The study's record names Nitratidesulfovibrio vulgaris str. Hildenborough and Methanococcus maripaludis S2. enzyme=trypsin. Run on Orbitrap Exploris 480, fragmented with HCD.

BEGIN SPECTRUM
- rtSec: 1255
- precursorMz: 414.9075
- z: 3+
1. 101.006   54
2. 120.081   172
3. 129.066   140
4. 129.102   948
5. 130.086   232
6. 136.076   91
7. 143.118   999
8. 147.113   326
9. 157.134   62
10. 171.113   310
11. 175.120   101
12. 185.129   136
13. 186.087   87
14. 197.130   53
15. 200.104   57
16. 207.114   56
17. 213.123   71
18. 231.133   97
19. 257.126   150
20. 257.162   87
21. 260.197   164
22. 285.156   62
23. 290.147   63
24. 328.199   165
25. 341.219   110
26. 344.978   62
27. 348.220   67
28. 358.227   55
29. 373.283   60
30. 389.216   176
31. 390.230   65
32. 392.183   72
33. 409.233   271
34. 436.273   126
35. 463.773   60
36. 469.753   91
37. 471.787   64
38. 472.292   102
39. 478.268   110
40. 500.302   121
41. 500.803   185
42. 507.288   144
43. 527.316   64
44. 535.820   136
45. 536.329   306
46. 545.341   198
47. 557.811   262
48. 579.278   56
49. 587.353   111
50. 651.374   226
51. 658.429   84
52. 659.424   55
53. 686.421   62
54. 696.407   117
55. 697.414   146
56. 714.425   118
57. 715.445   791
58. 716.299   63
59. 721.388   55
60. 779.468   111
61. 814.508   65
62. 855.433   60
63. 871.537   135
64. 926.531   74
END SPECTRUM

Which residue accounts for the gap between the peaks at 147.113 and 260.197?
Observed 113.084, residue mass 113.084, matched to leucine or isoleucine (L/I).

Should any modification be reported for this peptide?
None to report.

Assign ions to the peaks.
y1-H2O 129.102; y1 147.113; p-NH3^3 409.233; y9^2 557.811; y1-NH3 130.086; y5 651.374; imm(F) 120.081; y2 260.197; y8^2 507.288; y6 779.468; imm(Y) 136.076; y7 926.531; internal DYL 392.183; b2-NH3 213.123; y3 373.283; y7^2 463.773

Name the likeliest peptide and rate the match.
* KTSFKDYLLK (0.99)